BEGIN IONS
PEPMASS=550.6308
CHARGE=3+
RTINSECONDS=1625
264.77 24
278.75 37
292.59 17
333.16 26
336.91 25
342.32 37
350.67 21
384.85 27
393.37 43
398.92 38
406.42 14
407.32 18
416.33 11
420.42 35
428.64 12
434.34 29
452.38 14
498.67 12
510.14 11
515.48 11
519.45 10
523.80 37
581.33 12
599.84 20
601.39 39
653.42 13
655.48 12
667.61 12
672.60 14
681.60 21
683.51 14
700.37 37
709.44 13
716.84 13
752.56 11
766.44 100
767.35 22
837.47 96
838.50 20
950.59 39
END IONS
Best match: RC[Carbamidomethyl]VK[Carbamidomethyl]VLAGQEYAAK, likely; else [Carbamidomethyl]-RC[Carbamidomethyl]VKVLAGQEYAAK, unlikely
Fragment annotation, assuming the first: b5++ 350.67, b6++ 407.32, b3 416.33, y4 452.38, y13+++ 498.67, y5 581.33, b10++ 599.84, b4 601.39, y12++ 667.61, b11++ 681.60, b5-NH3 683.51, b5 700.37, y6 709.44, b12++ 716.84, b13++ 752.56, y7 766.44, y7 isotope 767.35, y8 837.47, y8 isotope 838.50, y9 950.59

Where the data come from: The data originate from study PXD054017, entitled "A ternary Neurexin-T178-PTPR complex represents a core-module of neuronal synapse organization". Organisms in this study: Mus musculus and Rattus norvegicus. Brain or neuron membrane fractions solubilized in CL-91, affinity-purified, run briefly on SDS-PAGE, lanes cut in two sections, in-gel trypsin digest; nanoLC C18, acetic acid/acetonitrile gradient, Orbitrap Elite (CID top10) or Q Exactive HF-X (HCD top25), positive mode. The sample: material: brain membrane fraction; treatment: affinity purification with anti-RTN4R; method: Orbitrap Elite, CID top10. Proteins were digested with trypsin. Fragments were measured at unit resolution, so match them within 0.5 m/z.